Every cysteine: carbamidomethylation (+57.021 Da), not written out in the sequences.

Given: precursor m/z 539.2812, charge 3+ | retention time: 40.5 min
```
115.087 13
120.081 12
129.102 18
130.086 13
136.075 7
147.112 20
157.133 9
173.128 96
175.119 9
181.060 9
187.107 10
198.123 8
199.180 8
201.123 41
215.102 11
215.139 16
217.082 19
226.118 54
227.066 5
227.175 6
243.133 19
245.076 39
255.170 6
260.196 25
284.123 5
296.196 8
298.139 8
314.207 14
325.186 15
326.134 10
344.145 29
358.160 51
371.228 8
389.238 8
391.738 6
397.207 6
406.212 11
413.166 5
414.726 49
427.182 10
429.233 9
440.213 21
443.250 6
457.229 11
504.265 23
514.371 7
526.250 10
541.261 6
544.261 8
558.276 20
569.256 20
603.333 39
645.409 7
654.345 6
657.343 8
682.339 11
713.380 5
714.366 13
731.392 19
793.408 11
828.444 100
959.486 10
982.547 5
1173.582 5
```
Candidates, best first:
1. SLIEDVMPQVDELK (99%)
Modified residues: none
Precursor error: +2.7 ppm
Explained intensity: 84%
Bonds covered: 12 of 13
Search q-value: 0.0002
From protein: Basic membrane protein family protein (COPRO5265_0859, B5Y8V0)
Protein positions: 347-360
Precursor neutral mass: 1614.822 Da
Order taken from the database: S1-L2
Fragment assignments: 129.102 = y1-H2O | 130.086 = y1-NH3 | 147.112 = y1 | 173.128 = a2 | 187.107 = int(DV-CO) | 198.123 = int(PQ-CO) | 199.180 = int(LI-CO) | 201.123 = b2 | 215.102 = int(DV) | 215.139 = int(IE-CO) | 217.082 = int(ED-CO) | 226.118 = int(PQ) | 227.066 = int(ED-H2O) | 227.175 = int(LI) | 243.133 = int(IE) | 245.076 = int(ED) | 260.196 = y2 | 296.196 = b3-H2O | 314.207 = b3 | 325.186 = int(PQV) | 326.134 = int(EDV-H2O) | 344.145 = int(EDV) | 358.160 = int(IED) | 371.228 = y3-H2O | 389.238 = y3 | 406.212 = y7-NH3++ | 414.726 = y7++ | 440.213 = int(PQVD) | 443.250 = b4 | 457.229 = int(IEDV) | 504.265 = y4 | 558.276 = b5 | 569.256 = int(PQVDE) | 603.333 = y5 | 657.343 = b6 | 682.339 = int(PQVDEL) | 713.380 = y6-H2O | 714.366 = y6-NH3 | 731.392 = y6 | 828.444 = y7 | 959.486 = y8 | 1173.582 = y10

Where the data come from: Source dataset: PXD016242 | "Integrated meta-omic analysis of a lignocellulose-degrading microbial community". Sample details: organism: SEM1b microbial consortium (Ruminiclostridium thermocellum, Coprothermobacter proteolyticus, Methanothermobacter thermautotrophicus and others); material: cells from culture; medium: spruce cellulose medium; time: 18 h. Digest: trypsin. Fragmentation: HCD; instrument: Q Exactive.